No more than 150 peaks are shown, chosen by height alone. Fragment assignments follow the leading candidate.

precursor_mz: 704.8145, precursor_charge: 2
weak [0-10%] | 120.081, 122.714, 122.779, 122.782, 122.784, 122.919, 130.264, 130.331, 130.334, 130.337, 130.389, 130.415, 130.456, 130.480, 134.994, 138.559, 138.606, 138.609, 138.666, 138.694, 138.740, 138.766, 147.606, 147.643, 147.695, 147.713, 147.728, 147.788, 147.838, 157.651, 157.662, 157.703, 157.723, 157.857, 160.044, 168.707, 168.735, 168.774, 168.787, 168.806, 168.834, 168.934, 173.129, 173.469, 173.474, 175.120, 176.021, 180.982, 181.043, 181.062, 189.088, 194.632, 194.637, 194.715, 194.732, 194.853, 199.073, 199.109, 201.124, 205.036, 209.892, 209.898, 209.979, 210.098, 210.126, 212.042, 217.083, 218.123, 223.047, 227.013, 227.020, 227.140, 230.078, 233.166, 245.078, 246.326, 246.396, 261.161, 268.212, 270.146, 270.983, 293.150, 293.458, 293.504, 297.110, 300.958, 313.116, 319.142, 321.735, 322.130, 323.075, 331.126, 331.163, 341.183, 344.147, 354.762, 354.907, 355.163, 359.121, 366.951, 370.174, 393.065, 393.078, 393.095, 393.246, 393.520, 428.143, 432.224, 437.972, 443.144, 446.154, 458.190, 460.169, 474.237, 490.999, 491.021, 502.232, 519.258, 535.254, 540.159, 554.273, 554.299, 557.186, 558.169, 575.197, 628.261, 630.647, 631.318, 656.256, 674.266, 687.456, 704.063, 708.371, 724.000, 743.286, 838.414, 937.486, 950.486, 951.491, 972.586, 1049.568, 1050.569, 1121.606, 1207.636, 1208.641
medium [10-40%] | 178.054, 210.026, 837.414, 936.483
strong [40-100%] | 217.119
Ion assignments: 217.119: y2, 331.163: y3, 535.254: y5, 217.083: b2, 331.126: b3, 446.154: b4, 575.197: b5, 674.266: b6, 199.109: y2-H2O, 370.174: y4-H2O, 199.073: b2-H2O, 313.116: b3-H2O, 428.143: b4-H2O, 557.186: b5-H2O, 558.169: b5-NH3, 656.256: b6-H2O, 743.286: b7-H2O, 189.088: a2, 319.142: FGN internal, 344.147: DEV internal, 359.121: NDE internal, 432.224: LFGN internal, 458.190: NDEV internal, 460.169: TNDE internal, 120.081: imm(F), 218.123: y2 isotope
Peptide call: DTNDEVSLFGNPT
Certainty: 0.99
Chemical formula: C59H89N15O25
Calculated monoisotopic mass: 1407.6154 Da

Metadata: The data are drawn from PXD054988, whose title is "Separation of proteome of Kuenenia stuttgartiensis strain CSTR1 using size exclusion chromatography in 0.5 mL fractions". The origin of the sample is Candidatus Kuenenia stuttgartensis. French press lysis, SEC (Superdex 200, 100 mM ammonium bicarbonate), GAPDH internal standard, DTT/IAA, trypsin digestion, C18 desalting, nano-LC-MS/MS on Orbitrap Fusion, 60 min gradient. Experimental condition: run type: fraction series; strain: CSTR1; material: cell extract; extract: size exclusion fraction F4 (0.5 mL); fraction: F4. Cleaved with trypsin. Fragmentation was carried out by HCD, with Orbitrap Fusion as the instrument.